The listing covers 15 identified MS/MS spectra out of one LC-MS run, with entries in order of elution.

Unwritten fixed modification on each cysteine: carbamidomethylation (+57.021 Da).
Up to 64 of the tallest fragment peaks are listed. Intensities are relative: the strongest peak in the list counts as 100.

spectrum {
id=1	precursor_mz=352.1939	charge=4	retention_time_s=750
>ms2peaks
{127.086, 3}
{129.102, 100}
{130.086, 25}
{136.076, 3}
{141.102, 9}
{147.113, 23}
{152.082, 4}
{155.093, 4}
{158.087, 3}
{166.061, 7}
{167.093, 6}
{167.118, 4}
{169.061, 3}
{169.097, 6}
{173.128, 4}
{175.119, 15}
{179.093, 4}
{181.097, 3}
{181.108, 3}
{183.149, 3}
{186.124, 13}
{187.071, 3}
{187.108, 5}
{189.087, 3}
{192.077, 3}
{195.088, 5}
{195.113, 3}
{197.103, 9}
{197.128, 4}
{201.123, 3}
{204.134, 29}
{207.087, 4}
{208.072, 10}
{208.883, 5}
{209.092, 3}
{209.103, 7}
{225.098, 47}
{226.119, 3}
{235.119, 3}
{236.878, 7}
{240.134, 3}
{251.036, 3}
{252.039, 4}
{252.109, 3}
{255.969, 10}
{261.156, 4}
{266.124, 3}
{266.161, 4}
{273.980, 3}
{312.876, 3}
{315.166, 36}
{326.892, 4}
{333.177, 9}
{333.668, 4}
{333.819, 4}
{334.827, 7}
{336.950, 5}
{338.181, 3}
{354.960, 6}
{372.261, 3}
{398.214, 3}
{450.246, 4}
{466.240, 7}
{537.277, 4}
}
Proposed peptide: SHQLAHKATVEGK
Assignment confidence: 98%
Alternative assignments: nothing close
Precursor neutral mass: 1404.746 Da
Assignments: 129.102: y(1)-18, 130.086: y(1)-17, 147.113: y(1), 158.087: y(3)-18^2+, 167.093: y(3)^2+, 186.124: y(2)-18, 187.108: y(2)-17, 197.103: a(2), 204.134: y(2), 207.087: b(2)-18, 225.098: b(2), 315.166: y(3)-18, 333.177: y(3), 450.246: internal HQLA, 466.240: b(4), 537.277: b(5)

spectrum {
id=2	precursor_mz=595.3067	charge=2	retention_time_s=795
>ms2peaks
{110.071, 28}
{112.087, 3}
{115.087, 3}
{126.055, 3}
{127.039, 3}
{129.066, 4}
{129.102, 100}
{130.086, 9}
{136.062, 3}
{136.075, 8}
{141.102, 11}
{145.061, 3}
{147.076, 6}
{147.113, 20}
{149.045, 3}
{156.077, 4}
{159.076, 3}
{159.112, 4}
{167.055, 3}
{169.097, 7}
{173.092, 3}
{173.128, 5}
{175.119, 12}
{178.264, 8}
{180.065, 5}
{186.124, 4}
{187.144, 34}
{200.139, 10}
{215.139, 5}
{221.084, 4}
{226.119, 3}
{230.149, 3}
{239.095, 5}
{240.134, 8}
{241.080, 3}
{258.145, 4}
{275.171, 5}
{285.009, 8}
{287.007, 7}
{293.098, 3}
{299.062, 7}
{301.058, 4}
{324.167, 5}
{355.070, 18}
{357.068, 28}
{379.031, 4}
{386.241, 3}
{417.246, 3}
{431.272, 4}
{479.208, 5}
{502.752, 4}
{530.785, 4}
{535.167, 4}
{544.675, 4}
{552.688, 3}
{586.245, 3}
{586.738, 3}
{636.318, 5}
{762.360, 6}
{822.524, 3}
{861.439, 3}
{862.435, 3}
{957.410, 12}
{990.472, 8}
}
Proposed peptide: AKEVTEDAAQK
Assignment confidence: 90%
Alternative assignments: nothing close
Precursor neutral mass: 1188.599 Da
Assignments: 129.102: y(1)-18, 130.086: y(1)-17, 147.113: y(1), 200.139: b(2), 258.145: y(2)-17, 275.171: y(2), 417.246: y(4), 762.360: y(7), 990.472: y(9)

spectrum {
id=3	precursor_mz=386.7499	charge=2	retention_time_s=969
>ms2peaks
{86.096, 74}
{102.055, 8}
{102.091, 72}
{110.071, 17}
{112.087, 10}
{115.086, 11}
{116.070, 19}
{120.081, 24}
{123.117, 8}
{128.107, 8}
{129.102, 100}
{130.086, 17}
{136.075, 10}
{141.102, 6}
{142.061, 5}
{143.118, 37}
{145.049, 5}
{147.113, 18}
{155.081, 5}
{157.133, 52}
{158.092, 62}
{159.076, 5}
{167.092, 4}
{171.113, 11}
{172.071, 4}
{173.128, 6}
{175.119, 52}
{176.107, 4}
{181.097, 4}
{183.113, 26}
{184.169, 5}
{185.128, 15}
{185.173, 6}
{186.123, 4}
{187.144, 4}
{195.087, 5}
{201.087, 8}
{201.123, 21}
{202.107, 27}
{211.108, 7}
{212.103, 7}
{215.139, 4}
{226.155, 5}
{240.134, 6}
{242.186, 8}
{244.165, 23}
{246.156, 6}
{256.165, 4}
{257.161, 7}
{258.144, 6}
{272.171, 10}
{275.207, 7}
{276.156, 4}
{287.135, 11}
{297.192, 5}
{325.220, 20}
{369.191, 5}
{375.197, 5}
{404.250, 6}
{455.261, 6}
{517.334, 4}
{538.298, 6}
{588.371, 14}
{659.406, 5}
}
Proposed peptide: LAALKEK
Assignment confidence: 99%
Alternative assignments: nothing close
Precursor neutral mass: 771.485 Da
Assignments: 86.096: immonium L/I, 102.055: immonium E, 129.102: y(1)-18, 130.086: y(1)-17, 147.113: y(1), 157.133: a(2), 185.128: b(2), 256.165: b(3), 258.144: y(2)-18, 276.156: y(2), 404.250: y(3), 517.334: y(4), 588.371: y(5), 659.406: y(6)

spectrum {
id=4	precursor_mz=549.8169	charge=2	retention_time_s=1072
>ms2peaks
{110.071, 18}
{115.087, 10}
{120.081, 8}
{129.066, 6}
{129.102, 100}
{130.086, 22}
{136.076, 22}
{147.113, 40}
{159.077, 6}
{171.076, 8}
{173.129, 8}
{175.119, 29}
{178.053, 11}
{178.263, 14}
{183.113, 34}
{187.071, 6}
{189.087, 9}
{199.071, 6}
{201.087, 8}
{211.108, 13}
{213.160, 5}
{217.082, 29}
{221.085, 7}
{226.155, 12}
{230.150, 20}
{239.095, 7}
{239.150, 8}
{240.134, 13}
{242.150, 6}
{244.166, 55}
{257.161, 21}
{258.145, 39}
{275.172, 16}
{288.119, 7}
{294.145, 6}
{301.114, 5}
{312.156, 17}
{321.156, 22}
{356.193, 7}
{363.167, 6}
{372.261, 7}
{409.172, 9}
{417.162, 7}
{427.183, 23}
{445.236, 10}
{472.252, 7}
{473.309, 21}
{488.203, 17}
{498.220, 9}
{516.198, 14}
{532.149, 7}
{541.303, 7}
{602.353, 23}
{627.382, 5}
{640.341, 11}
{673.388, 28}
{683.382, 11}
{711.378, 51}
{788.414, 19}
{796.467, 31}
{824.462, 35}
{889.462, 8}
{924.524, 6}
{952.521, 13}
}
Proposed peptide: SREVPAAIQK
Assignment confidence: 95%
Alternative assignments: nothing close
Precursor neutral mass: 1097.619 Da
Assignments: 129.102: y(1)-18, 130.086: y(1)-17, 147.113: y(1), 240.134: internal PAA, 257.161: y(2)-18, 258.145: y(2)-17, 275.172: y(2), 356.193: b(7)^2+, 472.252: b(4), 541.303: parent-17^2+, 627.382: y(6), 640.341: b(6), 683.382: a(7), 711.378: b(7), 796.467: a(8), 824.462: b(8), 924.524: a(9), 952.521: b(9)

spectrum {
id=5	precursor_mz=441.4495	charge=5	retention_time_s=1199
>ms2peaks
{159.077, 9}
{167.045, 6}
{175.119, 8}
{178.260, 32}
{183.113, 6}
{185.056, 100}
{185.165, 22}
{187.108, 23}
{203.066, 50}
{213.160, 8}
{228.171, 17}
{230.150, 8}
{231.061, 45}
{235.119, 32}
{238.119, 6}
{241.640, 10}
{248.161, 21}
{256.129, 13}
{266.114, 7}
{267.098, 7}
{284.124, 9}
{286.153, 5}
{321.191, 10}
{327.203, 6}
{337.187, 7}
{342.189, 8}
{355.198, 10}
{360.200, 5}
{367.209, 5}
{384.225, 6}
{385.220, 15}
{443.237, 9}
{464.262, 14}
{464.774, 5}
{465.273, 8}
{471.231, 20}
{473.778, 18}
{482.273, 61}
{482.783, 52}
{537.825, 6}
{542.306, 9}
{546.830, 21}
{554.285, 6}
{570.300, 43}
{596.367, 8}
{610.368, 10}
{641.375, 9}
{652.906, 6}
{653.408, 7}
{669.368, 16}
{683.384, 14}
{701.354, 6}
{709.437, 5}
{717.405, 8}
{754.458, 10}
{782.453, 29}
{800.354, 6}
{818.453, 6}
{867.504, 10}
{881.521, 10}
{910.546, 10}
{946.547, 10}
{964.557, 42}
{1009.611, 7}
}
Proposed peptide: DDVERGQVLVKPGTVKPHTK
Assignment confidence: 99%
Alternative assignments: nothing close
Precursor neutral mass: 2202.211 Da
Assignments: 159.077: internal GT, 185.165: internal VL-28, 203.066: a(2), 213.160: internal VL, 228.171: internal VK, 230.150: y(2)-18, 231.061: b(2), 235.119: internal PH, 238.119: internal PGT-18, 241.640: y(4)^2+, 248.161: y(2), 256.129: internal PGT, 286.153: internal ER, 342.189: internal RGQ, 355.198: internal PGTV, 367.209: y(3)-18, 384.225: internal KPGT, 385.220: y(3), 464.262: y(4)-18, 471.231: internal ERGQ, 473.778: y(9)-18^2+, 482.273: y(4), 482.783: y(9)^2+, 537.825: y(10)-18^2+, 546.830: y(10)^2+, 596.367: y(11)^2+, 610.368: y(5), 652.906: y(12)^2+, 653.408: y(12)^2+ isotope, 709.437: y(6), 800.354: b(7), 867.504: y(8), 946.547: y(9)-18, 964.557: y(9)

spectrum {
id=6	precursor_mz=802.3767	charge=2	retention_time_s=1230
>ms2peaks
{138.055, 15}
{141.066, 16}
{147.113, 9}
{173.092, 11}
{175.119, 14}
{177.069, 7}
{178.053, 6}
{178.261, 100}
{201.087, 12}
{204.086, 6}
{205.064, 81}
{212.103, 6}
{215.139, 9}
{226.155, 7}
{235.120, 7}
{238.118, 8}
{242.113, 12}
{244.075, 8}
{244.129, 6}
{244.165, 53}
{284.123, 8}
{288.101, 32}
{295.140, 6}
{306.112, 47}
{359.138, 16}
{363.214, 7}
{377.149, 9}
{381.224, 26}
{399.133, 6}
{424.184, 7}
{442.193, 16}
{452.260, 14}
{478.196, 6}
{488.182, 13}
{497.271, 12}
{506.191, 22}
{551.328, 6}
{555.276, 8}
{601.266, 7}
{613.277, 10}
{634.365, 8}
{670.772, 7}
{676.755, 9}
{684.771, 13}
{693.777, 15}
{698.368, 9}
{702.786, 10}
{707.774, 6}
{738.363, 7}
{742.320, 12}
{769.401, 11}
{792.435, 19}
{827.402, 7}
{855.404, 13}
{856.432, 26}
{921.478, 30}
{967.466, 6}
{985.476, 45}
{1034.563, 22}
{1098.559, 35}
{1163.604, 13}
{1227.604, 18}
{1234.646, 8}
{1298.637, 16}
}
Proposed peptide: M[Oxidation]GTAEIESAM[Oxidation]VAHPK
Assignment confidence: 99%
Alternative assignments: nothing close
Precursor neutral mass: 1602.739 Da
Assignments: 141.066: b(2)-64, 147.113: y(1), 173.092: internal TA, 177.069: a(2), 201.087: internal AE, 205.064: b(2), 226.155: y(2)-18, 235.120: internal HP, 242.113: b(3)-64, 244.165: y(2), 288.101: b(3)-18, 306.112: b(3), 359.138: b(4)-18, 363.214: y(3)-18, 377.149: b(4), 381.224: y(3), 442.193: b(5)-64, 452.260: y(4), 478.196: a(5), 488.182: b(5)-18, 506.191: b(5), 551.328: y(5), 555.276: b(6)-64, 601.266: b(6)-18, 634.365: y(6)-64, 698.368: y(6), 769.401: y(7), 792.435: y(8)-64, 856.432: y(8), 921.478: y(9)-64, 967.466: y(9)-18, 985.476: y(9), 1034.563: y(10)-64, 1098.559: y(10), 1163.604: y(11)-64, 1227.604: y(11), 1234.646: y(12)-64, 1298.637: y(12)

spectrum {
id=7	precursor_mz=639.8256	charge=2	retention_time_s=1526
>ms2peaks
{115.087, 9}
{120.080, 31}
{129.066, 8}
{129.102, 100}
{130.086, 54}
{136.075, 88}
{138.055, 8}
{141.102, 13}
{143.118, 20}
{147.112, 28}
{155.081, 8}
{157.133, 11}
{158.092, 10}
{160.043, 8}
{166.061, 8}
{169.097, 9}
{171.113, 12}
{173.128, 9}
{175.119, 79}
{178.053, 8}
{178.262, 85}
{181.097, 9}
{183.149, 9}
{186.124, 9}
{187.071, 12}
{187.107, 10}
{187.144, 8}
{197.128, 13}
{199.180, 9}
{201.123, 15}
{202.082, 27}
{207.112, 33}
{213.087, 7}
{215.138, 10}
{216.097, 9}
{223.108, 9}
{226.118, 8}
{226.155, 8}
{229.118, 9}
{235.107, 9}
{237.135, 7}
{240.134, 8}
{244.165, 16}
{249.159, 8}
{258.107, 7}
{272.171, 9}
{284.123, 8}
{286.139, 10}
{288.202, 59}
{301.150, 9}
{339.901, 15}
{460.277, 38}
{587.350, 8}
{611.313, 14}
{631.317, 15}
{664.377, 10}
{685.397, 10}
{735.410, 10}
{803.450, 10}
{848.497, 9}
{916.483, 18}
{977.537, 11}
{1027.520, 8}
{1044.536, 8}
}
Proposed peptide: AYQSNQALDIR
Assignment confidence: 99%
Alternative assignments: nothing close
Precursor neutral mass: 1277.637 Da
Assignments: 136.075: immonium Y, 158.092: y(1)-17, 175.119: y(1), 207.112: a(2), 235.107: b(2), 288.202: y(2), 587.350: y(5), 631.317: parent-17^2+, 916.483: y(8), 1027.520: y(9)-17, 1044.536: y(9)
Further peaks fit a co-eluting peptide: SNVEIEGKFVR (2+, m/z 639.35): 202.082: b(2), 301.150: b(3), 735.410: y(6), 848.497: y(7), 977.537: y(8)

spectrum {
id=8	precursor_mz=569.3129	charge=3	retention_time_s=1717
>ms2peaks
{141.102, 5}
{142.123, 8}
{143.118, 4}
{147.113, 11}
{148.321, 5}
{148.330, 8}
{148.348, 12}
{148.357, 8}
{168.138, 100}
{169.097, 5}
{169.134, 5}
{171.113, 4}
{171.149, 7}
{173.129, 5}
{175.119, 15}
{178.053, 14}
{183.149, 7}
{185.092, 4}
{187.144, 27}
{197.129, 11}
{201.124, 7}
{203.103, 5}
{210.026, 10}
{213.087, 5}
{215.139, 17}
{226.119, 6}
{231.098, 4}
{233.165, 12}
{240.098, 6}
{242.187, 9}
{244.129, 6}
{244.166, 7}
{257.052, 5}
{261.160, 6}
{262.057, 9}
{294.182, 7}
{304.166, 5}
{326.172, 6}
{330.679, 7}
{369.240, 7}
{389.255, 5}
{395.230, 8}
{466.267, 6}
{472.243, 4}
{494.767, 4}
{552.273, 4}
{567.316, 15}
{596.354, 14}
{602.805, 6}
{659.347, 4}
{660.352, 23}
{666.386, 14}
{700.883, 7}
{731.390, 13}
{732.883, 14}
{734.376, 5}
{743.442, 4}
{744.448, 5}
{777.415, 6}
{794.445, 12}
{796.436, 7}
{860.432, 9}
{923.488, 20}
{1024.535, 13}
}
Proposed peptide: IKFITDKEAPLM[Oxidation]QR
Assignment confidence: 99%
Alternative assignments: nothing close
Precursor neutral mass: 1704.917 Da
Assignments: 175.119: y(1), 242.187: b(2), 330.679: y(5)^2+, 389.255: b(3), 494.767: y(8)^2+, 596.354: y(5)-64, 602.805: y(10)^2+, 659.347: y(11)^2+, 660.352: y(5), 700.883: y(12)-64^2+, 731.390: y(6), 732.883: y(12)^2+, 796.436: y(7)-64, 860.432: y(7)

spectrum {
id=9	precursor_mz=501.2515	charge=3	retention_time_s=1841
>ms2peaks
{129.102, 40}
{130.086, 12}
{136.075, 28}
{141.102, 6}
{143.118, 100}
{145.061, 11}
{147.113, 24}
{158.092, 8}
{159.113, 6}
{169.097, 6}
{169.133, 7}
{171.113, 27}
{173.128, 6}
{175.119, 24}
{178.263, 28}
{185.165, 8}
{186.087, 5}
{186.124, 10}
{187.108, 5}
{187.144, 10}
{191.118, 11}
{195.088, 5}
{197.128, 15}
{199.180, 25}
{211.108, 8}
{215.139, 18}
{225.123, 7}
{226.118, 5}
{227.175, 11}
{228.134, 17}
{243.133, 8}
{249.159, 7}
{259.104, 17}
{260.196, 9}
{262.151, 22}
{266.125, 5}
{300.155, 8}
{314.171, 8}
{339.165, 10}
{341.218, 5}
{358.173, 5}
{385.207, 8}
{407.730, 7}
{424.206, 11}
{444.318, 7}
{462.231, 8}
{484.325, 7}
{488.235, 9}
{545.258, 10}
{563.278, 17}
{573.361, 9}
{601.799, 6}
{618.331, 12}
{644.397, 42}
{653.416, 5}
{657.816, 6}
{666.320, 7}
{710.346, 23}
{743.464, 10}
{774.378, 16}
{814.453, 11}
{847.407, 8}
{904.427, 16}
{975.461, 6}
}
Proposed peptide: GLELNAGHFTAESR
Assignment confidence: 99%
Alternative assignments: nothing close
Precursor neutral mass: 1500.733 Da
Assignments: 143.118: a(2), 158.092: y(1)-17, 171.113: b(2), 175.119: y(1), 262.151: y(2), 266.125: internal AGH, 300.155: b(3), 424.206: y(7)^2+, 462.231: y(4), 488.235: y(9)^2+, 545.258: y(10)^2+, 563.278: y(5), 601.799: y(11)^2+, 666.320: y(12)^2+, 710.346: y(6), 847.407: y(7), 904.427: y(8), 975.461: y(9)
Further peaks fit a co-eluting peptide: SGNVAELALK (2+, m/z 501.29): 145.061: b(2), 147.113: y(1), 259.104: b(3), 260.196: y(2), 358.173: b(4), 444.318: y(4), 573.361: y(5), 644.397: y(6), 743.464: y(7)

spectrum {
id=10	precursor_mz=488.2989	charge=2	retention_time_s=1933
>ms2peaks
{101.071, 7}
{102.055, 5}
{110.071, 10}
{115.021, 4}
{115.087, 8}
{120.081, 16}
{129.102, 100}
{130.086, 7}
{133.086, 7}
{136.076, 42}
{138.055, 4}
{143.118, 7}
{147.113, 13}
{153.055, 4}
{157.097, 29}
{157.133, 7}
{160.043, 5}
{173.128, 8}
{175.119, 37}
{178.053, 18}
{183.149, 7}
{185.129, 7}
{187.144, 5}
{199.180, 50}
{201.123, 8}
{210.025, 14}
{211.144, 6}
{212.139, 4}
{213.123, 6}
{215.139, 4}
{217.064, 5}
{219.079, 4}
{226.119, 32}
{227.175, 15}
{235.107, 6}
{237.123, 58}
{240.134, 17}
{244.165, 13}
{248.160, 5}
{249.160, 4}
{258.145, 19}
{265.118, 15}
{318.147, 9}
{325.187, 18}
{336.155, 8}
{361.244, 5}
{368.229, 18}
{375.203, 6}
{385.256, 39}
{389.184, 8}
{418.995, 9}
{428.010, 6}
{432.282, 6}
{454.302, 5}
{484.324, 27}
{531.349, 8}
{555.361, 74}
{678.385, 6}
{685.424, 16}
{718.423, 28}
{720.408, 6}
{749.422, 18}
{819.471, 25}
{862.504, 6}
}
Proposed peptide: ILAM[Oxidation]VALTK
Assignment confidence: 90%
Alternative assignments: nothing close
Precursor neutral mass: 974.583 Da
Assignments: 129.102: y(1)-18, 130.086: y(1)-17, 147.113: y(1), 199.180: a(2), 227.175: b(2), 248.160: y(2), 361.244: y(3), 432.282: y(4), 531.349: y(5), 678.385: y(6), 685.424: y(7)-64, 749.422: y(7), 862.504: y(8)
Further peaks fit a co-eluting peptide: GVTYAVPLR (2+, m/z 488.28): 157.097: b(2), 175.119: y(1), 258.145: b(3), 385.256: y(3), 484.324: y(4), 555.361: y(5), 718.423: y(6), 819.471: y(7)

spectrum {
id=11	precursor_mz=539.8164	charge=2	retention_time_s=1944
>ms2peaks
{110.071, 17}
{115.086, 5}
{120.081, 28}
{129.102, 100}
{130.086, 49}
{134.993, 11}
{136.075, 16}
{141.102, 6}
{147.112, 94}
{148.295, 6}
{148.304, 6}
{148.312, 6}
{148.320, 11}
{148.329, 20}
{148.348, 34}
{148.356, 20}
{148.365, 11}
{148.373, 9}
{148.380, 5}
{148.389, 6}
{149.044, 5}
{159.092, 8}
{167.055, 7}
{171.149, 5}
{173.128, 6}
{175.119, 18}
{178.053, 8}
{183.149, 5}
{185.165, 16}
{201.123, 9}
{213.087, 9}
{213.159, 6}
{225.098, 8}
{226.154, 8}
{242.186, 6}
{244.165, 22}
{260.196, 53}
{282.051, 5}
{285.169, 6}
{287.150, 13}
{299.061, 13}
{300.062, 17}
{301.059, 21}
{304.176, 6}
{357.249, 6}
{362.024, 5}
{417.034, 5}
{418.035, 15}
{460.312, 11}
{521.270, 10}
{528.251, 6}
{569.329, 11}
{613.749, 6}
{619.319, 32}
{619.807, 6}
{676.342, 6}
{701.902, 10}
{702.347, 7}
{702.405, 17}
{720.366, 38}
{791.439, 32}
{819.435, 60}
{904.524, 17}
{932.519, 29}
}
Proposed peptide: FRISDTVLK
Assignment confidence: 95%
Alternative assignments: nothing close
Precursor neutral mass: 1077.618 Da
Assignments: 120.081: immonium F, 129.102: y(1)-18, 130.086: y(1)-17, 147.112: y(1), 242.186: y(2)-18, 260.196: y(2), 287.150: b(2)-17, 304.176: b(2), 460.312: y(4), 619.319: b(5), 720.366: b(6), 791.439: a(7), 819.435: b(7), 904.524: a(8), 932.519: b(8)

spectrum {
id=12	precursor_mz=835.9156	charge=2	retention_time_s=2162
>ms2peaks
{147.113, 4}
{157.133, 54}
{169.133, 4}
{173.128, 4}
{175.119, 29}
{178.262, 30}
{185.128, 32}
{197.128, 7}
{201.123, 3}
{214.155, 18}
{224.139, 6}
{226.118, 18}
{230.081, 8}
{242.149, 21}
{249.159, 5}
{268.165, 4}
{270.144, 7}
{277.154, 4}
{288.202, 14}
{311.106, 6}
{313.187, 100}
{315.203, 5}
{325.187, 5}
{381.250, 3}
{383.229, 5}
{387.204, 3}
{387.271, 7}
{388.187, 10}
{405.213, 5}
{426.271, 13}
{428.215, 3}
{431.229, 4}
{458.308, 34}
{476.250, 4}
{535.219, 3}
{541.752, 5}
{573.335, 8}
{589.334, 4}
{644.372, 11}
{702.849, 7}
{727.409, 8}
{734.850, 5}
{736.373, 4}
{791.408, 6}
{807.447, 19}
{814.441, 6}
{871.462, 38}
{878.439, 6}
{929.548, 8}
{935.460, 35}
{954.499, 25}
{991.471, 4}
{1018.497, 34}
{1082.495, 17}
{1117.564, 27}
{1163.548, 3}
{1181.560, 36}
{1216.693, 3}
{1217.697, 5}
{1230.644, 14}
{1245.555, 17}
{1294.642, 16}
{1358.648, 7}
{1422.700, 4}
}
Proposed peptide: AIQLYM[Oxidation]GSM[Oxidation]ADAVIR
Assignment confidence: 99%
Alternative assignments: nothing close
Precursor neutral mass: 1669.817 Da
Assignments: 157.133: a(2), 175.119: y(1), 185.128: b(2), 214.155: internal IQ-28, 242.149: internal IQ, 249.159: internal LY-28, 277.154: internal LY, 288.202: y(2), 311.106: internal YM[Oxidation], 313.187: b(3), 387.204: y(7)-18^2+, 387.271: y(3), 405.213: internal QLY, 426.271: b(4), 458.308: y(4), 541.752: y(10)^2+, 573.335: y(5), 589.334: b(5), 644.372: y(6), 727.409: y(7)-64, 734.850: y(13)-18^2+, 736.373: b(6), 791.408: y(7), 814.441: y(8)-64, 871.462: y(9)-64, 878.439: y(8), 935.460: y(9), 1018.497: y(10)-64, 1082.495: y(10), 1181.560: y(11)-64, 1245.555: y(11), 1294.642: y(12)-64, 1358.648: y(12), 1422.700: y(13)-64

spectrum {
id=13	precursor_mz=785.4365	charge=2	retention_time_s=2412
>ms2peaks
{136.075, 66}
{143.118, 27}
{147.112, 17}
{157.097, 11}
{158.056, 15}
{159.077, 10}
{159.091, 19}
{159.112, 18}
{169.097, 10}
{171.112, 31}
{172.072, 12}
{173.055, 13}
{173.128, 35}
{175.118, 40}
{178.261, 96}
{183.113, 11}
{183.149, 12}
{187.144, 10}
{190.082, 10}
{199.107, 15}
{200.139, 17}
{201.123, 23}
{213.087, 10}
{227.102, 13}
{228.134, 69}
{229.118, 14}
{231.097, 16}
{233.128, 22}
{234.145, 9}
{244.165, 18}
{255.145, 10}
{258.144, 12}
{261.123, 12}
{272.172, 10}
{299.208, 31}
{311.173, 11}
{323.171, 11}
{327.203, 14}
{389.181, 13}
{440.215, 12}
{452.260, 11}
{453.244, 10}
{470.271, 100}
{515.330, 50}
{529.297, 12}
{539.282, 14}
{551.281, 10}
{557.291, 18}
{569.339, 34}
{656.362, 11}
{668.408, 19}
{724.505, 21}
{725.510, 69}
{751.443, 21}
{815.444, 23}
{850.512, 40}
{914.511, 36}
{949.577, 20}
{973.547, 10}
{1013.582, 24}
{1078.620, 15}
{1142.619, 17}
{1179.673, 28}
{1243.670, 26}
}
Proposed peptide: VAGVTEVVM[Oxidation]VVPTPR
Assignment confidence: 99%
Alternative assignments: nothing close
Precursor neutral mass: 1568.858 Da
Assignments: 143.118: a(2), 171.112: b(2), 175.118: y(1), 200.139: a(3), 228.134: b(3), 255.145: y(2)-17, 258.144: internal GVT, 272.172: y(2), 299.208: a(4), 327.203: b(4), 452.260: y(4)-18, 453.244: y(4)-17, 470.271: y(4), 529.297: a(6), 539.282: b(6)-18, 557.291: b(6), 569.339: y(5), 656.362: b(7), 668.408: y(6), 751.443: y(7)-64, 815.444: y(7), 850.512: y(8)-64, 914.511: y(8), 949.577: y(9)-64, 1013.582: y(9), 1078.620: y(10)-64, 1142.619: y(10), 1179.673: y(11)-64, 1243.670: y(11)

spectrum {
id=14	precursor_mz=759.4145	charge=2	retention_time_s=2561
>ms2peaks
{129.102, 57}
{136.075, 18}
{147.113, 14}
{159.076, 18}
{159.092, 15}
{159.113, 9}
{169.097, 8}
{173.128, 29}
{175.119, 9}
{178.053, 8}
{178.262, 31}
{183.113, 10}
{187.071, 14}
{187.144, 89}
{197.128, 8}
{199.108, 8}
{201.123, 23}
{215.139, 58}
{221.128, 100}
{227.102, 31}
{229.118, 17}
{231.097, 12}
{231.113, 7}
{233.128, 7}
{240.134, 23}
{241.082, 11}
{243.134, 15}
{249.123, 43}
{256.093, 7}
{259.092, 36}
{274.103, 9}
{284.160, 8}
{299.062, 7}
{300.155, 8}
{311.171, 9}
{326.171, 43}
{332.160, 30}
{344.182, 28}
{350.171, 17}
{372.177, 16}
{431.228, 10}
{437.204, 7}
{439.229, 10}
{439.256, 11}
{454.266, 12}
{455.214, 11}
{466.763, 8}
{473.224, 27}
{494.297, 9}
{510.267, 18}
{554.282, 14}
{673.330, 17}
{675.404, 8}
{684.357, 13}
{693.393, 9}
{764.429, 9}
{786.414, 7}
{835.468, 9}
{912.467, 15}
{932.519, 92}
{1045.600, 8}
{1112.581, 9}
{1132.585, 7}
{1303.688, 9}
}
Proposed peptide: TLEELPAAAQAYIK
Assignment confidence: 99%
Alternative assignments: nothing close
Precursor neutral mass: 1516.814 Da
Assignments: 129.102: y(1)-18, 136.075: immonium Y, 147.113: y(1), 187.144: a(2), 197.128: b(2)-18, 215.139: b(2), 240.134: internal PAA, 311.171: internal PAAA, 326.171: b(3)-18, 344.182: b(3), 372.177: internal LEE, 439.229: internal PAAAQ, 455.214: b(4)-18, 466.763: y(9)^2+, 473.224: b(4), 494.297: y(4), 510.267: internal PAAAQA, 693.393: y(6), 764.429: y(7), 835.468: y(8), 932.519: y(9), 1045.600: y(10), 1303.688: y(12)

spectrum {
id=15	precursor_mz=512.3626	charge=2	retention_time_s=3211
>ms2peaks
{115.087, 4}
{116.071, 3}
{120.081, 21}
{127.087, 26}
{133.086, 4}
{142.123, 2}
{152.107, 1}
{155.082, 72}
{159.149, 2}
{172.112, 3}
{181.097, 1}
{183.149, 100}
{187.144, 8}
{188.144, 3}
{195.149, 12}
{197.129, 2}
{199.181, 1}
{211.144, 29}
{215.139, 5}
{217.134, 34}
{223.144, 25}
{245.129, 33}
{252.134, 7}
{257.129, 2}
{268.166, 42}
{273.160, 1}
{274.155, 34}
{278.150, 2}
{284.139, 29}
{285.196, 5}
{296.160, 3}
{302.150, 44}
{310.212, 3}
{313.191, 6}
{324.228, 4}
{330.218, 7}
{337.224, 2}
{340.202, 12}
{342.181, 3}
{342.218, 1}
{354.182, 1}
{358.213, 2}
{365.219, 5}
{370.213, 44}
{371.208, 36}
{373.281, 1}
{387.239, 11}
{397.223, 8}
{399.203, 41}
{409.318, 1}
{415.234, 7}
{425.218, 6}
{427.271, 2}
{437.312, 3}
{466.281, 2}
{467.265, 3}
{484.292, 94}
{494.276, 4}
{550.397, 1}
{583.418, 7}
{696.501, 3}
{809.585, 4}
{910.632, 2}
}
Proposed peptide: LTILPLLLK
Assignment confidence: 90%
Alternative assignments: nothing close
Precursor neutral mass: 1022.711 Da
Assignments: 187.144: a(2), 197.129: b(2)-18, 215.139: b(2), 310.212: b(3)-18, 373.281: y(3), 583.418: y(5), 696.501: y(6), 809.585: y(7), 910.632: y(8)

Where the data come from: The peptides come from proteins digested with trypsin. The peptide ions were fragmented by HCD; the mass spectrometer was Orbitrap Fusion Lumos.